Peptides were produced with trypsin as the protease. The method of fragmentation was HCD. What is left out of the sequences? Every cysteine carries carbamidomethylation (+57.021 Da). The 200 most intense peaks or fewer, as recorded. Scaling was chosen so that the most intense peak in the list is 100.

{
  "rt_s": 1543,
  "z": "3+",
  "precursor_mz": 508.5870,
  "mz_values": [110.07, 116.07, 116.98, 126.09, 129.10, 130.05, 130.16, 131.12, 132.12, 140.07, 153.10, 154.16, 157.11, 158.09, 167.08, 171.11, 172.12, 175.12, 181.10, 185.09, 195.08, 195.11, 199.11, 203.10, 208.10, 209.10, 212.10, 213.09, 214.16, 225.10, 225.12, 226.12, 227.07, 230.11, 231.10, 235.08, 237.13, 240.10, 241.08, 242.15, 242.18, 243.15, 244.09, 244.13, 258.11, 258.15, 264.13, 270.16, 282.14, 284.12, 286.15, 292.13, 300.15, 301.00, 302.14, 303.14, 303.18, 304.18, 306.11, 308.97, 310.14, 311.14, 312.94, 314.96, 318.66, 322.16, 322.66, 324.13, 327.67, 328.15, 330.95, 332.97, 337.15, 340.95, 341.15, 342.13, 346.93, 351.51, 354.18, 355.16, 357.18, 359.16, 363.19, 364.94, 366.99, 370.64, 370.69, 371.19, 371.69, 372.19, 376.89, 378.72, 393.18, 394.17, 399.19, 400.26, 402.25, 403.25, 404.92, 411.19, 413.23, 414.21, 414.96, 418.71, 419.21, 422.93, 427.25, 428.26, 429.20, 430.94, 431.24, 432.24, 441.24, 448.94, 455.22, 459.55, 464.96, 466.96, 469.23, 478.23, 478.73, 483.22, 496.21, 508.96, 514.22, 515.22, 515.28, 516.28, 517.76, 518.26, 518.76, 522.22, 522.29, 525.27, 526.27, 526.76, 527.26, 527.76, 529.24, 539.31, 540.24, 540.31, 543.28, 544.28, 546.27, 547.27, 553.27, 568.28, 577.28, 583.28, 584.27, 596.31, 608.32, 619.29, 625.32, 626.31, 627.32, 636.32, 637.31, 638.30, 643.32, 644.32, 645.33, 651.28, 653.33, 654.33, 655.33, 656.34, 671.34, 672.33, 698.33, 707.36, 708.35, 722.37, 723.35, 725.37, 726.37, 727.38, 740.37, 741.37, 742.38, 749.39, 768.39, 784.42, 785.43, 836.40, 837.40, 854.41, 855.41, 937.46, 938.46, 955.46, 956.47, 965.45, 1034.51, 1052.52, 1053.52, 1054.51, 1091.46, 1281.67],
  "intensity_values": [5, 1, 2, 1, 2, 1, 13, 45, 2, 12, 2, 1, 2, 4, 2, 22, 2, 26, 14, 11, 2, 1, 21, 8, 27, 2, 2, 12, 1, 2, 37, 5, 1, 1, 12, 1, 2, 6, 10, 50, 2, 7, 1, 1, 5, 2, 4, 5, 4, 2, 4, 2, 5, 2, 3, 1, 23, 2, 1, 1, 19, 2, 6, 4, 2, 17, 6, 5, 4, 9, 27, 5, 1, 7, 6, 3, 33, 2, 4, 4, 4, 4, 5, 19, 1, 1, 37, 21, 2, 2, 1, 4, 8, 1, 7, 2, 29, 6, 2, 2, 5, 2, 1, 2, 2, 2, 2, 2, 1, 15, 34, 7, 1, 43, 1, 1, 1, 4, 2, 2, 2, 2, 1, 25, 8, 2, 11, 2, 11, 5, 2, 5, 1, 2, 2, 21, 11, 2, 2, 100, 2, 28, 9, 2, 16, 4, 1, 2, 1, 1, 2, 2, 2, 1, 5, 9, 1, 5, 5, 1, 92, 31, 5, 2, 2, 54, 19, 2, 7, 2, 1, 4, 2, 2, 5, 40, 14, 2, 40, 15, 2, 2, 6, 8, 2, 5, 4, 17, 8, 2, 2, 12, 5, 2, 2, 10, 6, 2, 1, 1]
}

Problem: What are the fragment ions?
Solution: 175.12 y1; 303.18 y2; 402.25 y3; 539.31 y4; 270.16 y4++; 654.33 y5; 327.67 y5++; 725.37 y6; 363.19 y6++; 854.41 y7; 955.46 y8; 478.23 y8++; 1052.52 y9; 526.76 y9++; 577.28 y10++; 242.15 b2; 157.11 y1-H2O; 158.09 y1-NH3; 286.15 y2-NH3; 637.31 y5-NH3; 836.40 y7-H2O; 418.71 y7-H2O++; 937.46 y8-H2O; 469.23 y8-H2O++; 1034.51 y9-H2O; 517.76 y9-H2O++; 568.28 y10-H2O++; 225.12 b2-NH3; 455.22 b4-NH3; 214.16 a2; 282.14 int(TPT-H2O); 284.12 int(TEA-H2O); 300.15 int(TPT); 302.14 int(TEA); 310.14 int(ETP-H2O); 328.15 int(ETP); 341.15 int(QET-H2O); 359.16 int(QET); 399.19 int(PTEA); 429.20 int(ETPT); 514.22 int(PTEAN(+0.98)); 110.07 imm. H; 243.15 b2 M+1; 304.18 y2 M+1; 311.14 int(ETP-H2O) M+1; 403.25 y3 M+1; 419.21 y7-H2O++ M+1; 478.73 y8++ M+1; 515.22 int(PTEAN(+0.98)) M+1; 518.26 y9-H2O++ M+1; 518.76 y9-H2O++ M+2; 527.26 y9++ M+1; 527.76 y9++ M+2; 540.31 y4 M+1; 655.33 y5 M+1; 656.34 y5 M+2; 726.37 y6 M+1; 727.38 y6 M+2; 837.40 y7-H2O M+1; 855.41 y7 M+1; 938.46 y8-H2O M+1; 956.47 y8 M+1; 1053.52 y9 M+1

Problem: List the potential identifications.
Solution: LQETPTEAN(+0.98)HVQR
Estimated confidence: 99%

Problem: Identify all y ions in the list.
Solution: y1, y2, y3, y4, y5, y6, y7, y8, y9 and y10.

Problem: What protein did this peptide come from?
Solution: Sodium/hydrogen exchanger 9B2 (SLC9B2, Q86UD5), residues 59 to 71.

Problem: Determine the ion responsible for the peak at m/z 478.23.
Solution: m/z 478.23 is assigned as y8++, that is, the last 8 residues (TEANHVQR), charge 2+.